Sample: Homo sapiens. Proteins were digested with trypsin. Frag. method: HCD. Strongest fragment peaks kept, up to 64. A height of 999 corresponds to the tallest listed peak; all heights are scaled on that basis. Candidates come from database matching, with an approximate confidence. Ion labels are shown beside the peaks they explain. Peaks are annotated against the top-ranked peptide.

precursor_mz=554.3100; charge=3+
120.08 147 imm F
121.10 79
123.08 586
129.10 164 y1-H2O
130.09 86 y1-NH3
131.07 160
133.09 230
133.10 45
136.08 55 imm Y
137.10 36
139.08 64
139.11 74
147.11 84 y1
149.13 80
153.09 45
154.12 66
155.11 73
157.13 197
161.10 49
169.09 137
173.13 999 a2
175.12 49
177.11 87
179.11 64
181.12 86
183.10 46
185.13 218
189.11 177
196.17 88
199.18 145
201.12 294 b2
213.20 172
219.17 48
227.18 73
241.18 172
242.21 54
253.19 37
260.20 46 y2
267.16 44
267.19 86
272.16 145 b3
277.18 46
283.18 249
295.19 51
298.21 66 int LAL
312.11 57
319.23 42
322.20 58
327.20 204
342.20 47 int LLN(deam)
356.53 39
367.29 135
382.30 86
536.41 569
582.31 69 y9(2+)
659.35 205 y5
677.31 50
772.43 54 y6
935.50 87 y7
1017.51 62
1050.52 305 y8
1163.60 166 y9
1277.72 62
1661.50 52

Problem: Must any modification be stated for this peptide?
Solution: Yes; deamidation on N7.

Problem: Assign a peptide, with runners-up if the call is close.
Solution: SLALLLN(deam)YLHDFLK (prob. 0.90)

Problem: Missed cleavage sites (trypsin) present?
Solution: Zero.